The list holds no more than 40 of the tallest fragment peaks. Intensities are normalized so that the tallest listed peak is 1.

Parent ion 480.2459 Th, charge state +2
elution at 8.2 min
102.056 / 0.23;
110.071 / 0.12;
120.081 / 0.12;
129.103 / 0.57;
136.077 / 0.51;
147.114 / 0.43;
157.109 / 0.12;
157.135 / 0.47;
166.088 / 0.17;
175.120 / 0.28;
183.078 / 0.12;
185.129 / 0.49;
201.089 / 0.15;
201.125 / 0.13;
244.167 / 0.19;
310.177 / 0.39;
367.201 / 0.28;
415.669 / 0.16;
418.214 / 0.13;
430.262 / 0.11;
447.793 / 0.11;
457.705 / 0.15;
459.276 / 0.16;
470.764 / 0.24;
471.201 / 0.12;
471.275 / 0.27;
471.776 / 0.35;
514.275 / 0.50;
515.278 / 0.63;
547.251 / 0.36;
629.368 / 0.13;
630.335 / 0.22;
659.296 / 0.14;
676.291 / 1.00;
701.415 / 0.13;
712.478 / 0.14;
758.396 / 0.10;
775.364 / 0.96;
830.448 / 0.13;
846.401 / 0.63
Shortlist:
- LAVEENER, firm, 99%
Modified residues: none
Formula: C39H66N12O16
Monoisotopic mass: 958.4720 Da
Precursor mass error: +5.5 ppm
Share of listed intensity explained: 39%
Cleavages seen: 5 of 7
Residues the ladder does not order: E5-E7
Matched peaks:
y1	175.120
y4	547.251
y5	676.291
y6	775.364
y7	846.401
b2	185.129
y1-H2O	157.109
a2	157.135
imm. E	102.056

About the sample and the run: Organism of origin: Acididesulfobacillus acetoxydans. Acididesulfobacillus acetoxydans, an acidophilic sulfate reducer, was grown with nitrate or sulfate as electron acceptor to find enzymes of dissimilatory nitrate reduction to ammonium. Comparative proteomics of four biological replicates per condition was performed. Conditions of this sample: strain: DSM 29876; material: cells; medium: anoxic basal medium with glycerol and yeast extract; time: mid-exponential phase; treatment: nitrate as electron acceptor (20 mM nitrate). Peptides were generated by digestion with trypsin. Precursors were fragmented using HCD; instrument: Orbitrap Exploris 480.